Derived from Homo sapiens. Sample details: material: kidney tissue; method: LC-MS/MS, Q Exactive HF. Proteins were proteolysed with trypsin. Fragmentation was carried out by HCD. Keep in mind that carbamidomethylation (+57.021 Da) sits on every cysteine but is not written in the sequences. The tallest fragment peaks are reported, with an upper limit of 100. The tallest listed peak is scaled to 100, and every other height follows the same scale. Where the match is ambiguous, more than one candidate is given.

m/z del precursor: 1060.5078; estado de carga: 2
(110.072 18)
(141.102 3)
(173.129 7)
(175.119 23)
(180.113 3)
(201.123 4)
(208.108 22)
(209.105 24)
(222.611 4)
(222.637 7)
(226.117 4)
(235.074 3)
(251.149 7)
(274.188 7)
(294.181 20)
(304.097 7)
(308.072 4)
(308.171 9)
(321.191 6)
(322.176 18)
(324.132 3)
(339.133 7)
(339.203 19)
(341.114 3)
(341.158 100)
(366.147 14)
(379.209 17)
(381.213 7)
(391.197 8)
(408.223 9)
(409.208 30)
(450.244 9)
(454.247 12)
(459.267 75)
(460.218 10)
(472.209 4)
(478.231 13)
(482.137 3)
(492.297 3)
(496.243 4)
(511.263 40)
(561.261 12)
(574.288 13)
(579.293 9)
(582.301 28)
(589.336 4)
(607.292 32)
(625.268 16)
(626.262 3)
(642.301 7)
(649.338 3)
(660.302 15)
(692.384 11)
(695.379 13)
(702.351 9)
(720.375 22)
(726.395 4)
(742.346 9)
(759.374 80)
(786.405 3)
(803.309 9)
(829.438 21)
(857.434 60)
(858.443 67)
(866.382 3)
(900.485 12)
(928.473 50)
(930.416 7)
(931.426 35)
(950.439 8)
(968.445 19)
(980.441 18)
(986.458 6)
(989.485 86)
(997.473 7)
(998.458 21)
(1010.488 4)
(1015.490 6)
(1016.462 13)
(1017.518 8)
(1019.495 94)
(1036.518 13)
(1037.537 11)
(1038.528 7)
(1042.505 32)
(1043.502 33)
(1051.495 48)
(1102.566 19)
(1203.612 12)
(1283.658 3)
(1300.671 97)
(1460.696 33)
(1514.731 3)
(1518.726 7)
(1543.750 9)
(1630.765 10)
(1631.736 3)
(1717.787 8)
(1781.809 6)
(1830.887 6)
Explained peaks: 173.129 [internal LS-CO], 175.119 [y1+], 201.123 [internal LS], 208.108 [b2-H2O+], 226.117 [b2+], 235.074 [internal SM[+15.9949]], 274.188 [y2+], 308.072 [internal M[+15.9949]C], 321.191 [b3-H2O+], 322.176 [b3-NH3+], 339.203 [b3+], 408.223 [b4-H2O+], 409.208 [b4-NH3+], 459.267 [y4+], 482.137 [internal SSM[+15.9949]C], 496.243 [b5-NH3+], 574.288 [y5+], 642.301 [b6-H2O+], 660.302 [b6+], 702.351 [y6+], 742.346 [y7-NH3+], 759.374 [y7+], 803.309 [b7-NH3+], 858.443 [y8+], 989.485 [y9+], 1051.495 [precursor-H2O++], 1102.566 [y10+], 1203.612 [y11+], 1283.658 [y12-NH3+], 1300.671 [y12+], 1460.696 [y13+], 1630.765 [y15-CH4SO+], 1781.809 [y16+], 1830.887 [y17-CH4SO+]
First choice: QPLSSM[+15.9949]CPTIMVGQDGQVR
Certainty: 90%
Not ruled out: -
Mods: oxidation on M6
Molecular formula: C86H146N26O30S3
Matched intensity: 43%
Bond coverage: 14 of 18
Residues whose order the peaks leave open: Q1-P2, S4-M6, G16-Q17